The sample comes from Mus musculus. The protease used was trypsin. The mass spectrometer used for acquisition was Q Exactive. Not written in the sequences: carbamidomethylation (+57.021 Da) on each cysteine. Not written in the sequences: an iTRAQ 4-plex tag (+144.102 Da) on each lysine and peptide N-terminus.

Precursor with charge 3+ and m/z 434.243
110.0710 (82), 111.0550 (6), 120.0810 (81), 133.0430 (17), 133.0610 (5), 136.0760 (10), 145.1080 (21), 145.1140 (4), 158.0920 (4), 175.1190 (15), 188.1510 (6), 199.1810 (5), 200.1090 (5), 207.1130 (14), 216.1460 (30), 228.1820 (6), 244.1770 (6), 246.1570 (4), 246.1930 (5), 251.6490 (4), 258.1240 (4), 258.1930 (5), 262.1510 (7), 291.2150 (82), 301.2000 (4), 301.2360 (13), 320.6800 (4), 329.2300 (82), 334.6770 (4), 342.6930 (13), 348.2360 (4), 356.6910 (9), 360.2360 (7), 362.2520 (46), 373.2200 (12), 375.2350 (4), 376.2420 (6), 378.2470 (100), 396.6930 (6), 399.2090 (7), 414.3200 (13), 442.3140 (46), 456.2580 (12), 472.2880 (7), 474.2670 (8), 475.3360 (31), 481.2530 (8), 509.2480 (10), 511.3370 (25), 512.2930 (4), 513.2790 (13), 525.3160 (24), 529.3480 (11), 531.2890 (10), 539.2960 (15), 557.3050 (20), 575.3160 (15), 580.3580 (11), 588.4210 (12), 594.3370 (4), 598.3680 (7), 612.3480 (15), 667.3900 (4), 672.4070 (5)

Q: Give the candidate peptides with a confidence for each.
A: AIISCSFSK, probability 0.99

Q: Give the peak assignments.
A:
m/z 378.2470: y2
m/z 291.2150: y1
m/z 329.2300: b2
m/z 120.0810: F immonium
m/z 442.3140: b3
m/z 216.1460: b1
m/z 511.3370: b4-H2O
m/z 525.3160: y3
m/z 145.1080: intact tag
m/z 133.0430: C(cam) immonium
m/z 612.3480: y4
m/z 301.2360: a2
m/z 414.3200: a3
m/z 529.3480: b4
m/z 360.2360: y2-H2O
m/z 188.1510: a1
m/z 594.3370: y4-H2O

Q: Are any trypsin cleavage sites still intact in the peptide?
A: No, none.

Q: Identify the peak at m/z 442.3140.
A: m/z 442.3140 is due to b3, that is, the first 3 residues (AII), charge 1+.

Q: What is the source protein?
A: C4b-binding protein (C4bpa, P08607), residues 339 to 347; it is shared, with other genes numbering 1.

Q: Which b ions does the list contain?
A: b1, b2, b3 and b4.